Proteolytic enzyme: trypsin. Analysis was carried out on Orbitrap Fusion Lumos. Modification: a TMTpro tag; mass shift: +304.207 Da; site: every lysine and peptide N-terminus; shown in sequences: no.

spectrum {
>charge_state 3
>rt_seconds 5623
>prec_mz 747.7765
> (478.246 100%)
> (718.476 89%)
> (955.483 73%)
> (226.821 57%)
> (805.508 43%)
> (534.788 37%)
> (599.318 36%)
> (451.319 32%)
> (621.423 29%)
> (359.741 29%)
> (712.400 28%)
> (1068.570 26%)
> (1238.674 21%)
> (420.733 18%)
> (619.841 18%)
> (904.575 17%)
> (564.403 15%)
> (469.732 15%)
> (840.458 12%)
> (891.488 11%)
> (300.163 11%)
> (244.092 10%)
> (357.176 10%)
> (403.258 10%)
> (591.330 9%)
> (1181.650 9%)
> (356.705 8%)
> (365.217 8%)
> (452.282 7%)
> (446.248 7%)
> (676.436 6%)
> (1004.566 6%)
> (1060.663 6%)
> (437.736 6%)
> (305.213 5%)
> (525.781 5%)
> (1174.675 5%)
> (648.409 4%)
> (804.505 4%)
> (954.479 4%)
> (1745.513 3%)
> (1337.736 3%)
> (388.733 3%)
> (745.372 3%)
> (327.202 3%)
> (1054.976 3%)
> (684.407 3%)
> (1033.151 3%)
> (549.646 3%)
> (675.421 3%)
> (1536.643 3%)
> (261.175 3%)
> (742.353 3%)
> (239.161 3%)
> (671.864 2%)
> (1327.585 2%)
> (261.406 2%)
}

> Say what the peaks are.
internal QD 244.092, intact tag 305.213, internal LQD 357.176, y4++ 359.741, y5++ 403.258, y1+ 451.319, b1+ 452.282, y2+ 564.403, b2+ 599.318, y3+ 621.423, a3+ 684.407, b3+ 712.400, y4+ 718.476, y5+ 805.508, b4+ 840.458, b5-CH4SO+ 891.488, y6+ 904.575, b5+ 955.483, b6-CH4SO+ 1004.566, y8+ 1060.663, b6+ 1068.570, b8-CH4SO+ 1174.675, b7+ 1181.650, b8+ 1238.674, b9+ 1337.736

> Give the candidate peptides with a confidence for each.
FM(ox)LQDLLGVVSPGLK
ID confidence: 0.99
Other candidates: nothing close

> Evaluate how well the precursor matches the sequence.
Expected m/z 747.7773; deviation -1.0 ppm.

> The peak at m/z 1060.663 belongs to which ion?
Peak at m/z 1060.663, assigned y8+: the last 8 residues (GVVSPGLK), charge 1+.